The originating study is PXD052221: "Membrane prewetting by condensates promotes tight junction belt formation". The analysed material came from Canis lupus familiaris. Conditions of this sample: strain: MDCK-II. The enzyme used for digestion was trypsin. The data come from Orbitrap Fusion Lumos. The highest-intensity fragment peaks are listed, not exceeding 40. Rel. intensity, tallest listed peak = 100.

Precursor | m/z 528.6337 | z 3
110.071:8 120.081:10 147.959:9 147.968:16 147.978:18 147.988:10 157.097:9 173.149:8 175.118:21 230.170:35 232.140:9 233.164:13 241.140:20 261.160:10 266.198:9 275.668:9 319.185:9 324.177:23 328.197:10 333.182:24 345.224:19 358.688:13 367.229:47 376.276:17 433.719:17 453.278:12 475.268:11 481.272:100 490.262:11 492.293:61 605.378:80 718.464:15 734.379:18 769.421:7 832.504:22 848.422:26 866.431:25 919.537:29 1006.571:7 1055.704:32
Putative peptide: [TMT6plex]-HNPSSNILFLGR
Certainty: 99%
Monoisotopic mass: 1582.8783 Da; Precursor error: +0.6 ppm; Intensity explained: 81%; Cleavages seen: 11 of 11; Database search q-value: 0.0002
Assigned peaks:
mz,ion
175.118,y1
232.140,y2
345.224,y3
492.293,y4
605.378,y5
718.464,y6
832.504,y7
919.537,y8
1006.571,y9
367.229,b1
481.272,b2
241.140,b2^2+
333.182,b4^2+
866.431,b6
433.719,b6^2+
490.262,b7^2+
328.197,y3-NH3
475.268,y4-NH3
324.177,b4-H2O^2+
734.379,b5-H2O
848.422,b6-H2O
453.278,a2
233.164,internal LF-CO
261.160,internal LF
110.071,immonium H
120.081,immonium F
230.170,cleaved tag